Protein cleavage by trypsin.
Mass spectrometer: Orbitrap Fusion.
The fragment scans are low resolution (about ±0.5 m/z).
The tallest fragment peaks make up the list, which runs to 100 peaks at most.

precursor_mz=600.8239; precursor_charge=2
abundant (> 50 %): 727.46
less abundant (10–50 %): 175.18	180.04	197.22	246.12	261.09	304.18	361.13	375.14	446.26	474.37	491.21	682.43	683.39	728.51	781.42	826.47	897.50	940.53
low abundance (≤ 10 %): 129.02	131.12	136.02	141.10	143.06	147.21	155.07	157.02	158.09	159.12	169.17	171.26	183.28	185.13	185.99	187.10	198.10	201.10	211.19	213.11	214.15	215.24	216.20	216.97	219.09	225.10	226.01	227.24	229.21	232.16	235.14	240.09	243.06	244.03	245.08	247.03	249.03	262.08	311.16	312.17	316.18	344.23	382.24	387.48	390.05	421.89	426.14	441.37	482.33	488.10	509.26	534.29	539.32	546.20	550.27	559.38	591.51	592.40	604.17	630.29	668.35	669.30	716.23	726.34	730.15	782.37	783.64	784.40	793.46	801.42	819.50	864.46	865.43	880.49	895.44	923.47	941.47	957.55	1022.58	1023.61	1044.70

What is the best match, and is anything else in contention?
IM(+15.99)NVPAALEAR
Probability: 0.99
Runners-up: n/a

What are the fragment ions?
[(158.09, "y1-NH3"), (175.18, "y1"), (243.06, "b2-H2O"), (246.12, "y2"), (261.09, "b2"), (375.14, "b3 or y3"), (446.26, "a4"), (474.37, "b4"), (559.38, "y5"), (630.29, "y6"), (727.46, "y7"), (728.51, "y7 iso1"), (826.47, "y8 or b8"), (923.47, "y9-NH3"), (940.53, "y9"), (941.47, "y9 iso1")]

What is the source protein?
Enhanced intracellular survival protein (MSMEG_3513, A0QY29), residues 296 to 306.

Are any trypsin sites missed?
None were missed.

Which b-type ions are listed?
b2 and b4.

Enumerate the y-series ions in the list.
y1, y2, y5, y6, y7 and y9.